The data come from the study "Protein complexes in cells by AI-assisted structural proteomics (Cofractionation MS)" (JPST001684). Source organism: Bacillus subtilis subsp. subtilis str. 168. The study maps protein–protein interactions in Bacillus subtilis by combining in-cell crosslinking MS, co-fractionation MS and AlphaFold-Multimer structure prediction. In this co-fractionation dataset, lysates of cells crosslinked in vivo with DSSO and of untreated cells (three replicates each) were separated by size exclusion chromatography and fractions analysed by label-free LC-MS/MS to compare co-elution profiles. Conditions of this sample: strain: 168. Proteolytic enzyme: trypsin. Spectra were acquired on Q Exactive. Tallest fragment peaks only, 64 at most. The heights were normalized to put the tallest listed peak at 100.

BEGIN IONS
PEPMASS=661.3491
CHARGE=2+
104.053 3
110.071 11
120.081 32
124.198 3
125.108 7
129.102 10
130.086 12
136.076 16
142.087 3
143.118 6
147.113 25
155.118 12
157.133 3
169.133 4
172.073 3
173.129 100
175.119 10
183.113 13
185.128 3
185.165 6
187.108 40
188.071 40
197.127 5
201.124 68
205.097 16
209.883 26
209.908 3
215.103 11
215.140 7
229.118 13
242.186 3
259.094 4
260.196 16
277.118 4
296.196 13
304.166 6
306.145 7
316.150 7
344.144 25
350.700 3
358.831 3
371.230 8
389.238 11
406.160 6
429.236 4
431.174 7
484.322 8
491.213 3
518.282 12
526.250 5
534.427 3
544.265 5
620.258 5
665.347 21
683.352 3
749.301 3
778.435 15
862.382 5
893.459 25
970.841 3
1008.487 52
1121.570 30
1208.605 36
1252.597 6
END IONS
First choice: LSLDDLFEQ(deam)IK
Posterior probability: 99%
Monoisotopic mass: 1320.6813 Da; Share of listed intensity explained: 66%; Backbone bonds with an ion: 10 of 10; Taxon: Bacillus subtilis; Precursor neutral mass: 1320.684 Da; Residues whose order the peaks leave open: none
Matched peaks:
m/z 120.081: F immonium
m/z 129.102: y1-H2O
m/z 130.086: y1-NH3
m/z 147.113: y1
m/z 173.129: a2
m/z 183.113: b2-H2O
m/z 201.124: b2
m/z 229.118: int LD
m/z 242.186: y2-H2O
m/z 259.094: int EQ(deam)
m/z 260.196: y2
m/z 277.118: int FE
m/z 296.196: b3-H2O
m/z 316.150: int SLD
m/z 344.144: int LDD
m/z 371.230: y3-H2O
m/z 389.238: y3
m/z 406.160: int FEQ(deam)
m/z 429.236: b4
m/z 491.213: int DDLF
m/z 518.282: y4
m/z 526.250: b5-H2O
m/z 544.265: b5
m/z 665.347: y5
m/z 778.435: y6
m/z 893.459: y7
m/z 1008.487: y8
m/z 1121.570: y9
m/z 1208.605: y10